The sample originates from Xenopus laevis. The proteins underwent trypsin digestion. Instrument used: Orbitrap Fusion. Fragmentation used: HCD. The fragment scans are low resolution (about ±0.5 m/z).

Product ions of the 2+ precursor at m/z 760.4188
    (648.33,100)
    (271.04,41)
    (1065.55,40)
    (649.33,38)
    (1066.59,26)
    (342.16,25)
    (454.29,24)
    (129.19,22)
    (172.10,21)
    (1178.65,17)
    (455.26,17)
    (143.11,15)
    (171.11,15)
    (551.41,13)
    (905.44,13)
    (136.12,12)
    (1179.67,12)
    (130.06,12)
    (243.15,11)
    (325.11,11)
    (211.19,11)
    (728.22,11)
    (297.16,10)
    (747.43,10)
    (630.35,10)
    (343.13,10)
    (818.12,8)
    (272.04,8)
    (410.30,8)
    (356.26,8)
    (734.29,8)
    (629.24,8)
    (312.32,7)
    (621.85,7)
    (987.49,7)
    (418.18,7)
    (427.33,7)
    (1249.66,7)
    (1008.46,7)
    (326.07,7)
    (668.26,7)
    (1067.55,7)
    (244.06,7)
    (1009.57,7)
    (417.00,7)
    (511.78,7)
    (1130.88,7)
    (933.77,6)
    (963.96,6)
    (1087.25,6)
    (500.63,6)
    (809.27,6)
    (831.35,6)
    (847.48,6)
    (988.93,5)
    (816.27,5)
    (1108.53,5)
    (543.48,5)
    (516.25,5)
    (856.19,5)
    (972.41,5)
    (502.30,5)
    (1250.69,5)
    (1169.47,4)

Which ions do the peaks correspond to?
- y4+, 454.29
- y5+, 551.41
- y6+, 648.33
- y7+, 747.43
- y9+, 905.44
- y10+, 1008.46
- y11+, 1065.55
- y12+, 1178.65
- y13+, 1249.66
- b2+, 172.10
- b3+, 271.04
- b4+, 342.16
- b5+, 455.26
- y6-H2O+, 630.35
- b4-NH3+, 325.11
- a5+, 427.33
- a3+ or y2-NH3+, 243.15
- y6+ 13C, 649.33
- y12+ 13C, 1179.67
- y13+ 13C, 1250.69

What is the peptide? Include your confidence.
GNVAIGCSAVPPPPIK (confidence 0.99)

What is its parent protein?
YTH domain-containing family protein (ythdf3.S, Q66J89), residues 254 to 269 (not unique: other genes encoding it, 1).

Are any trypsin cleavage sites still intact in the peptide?
No site was missed.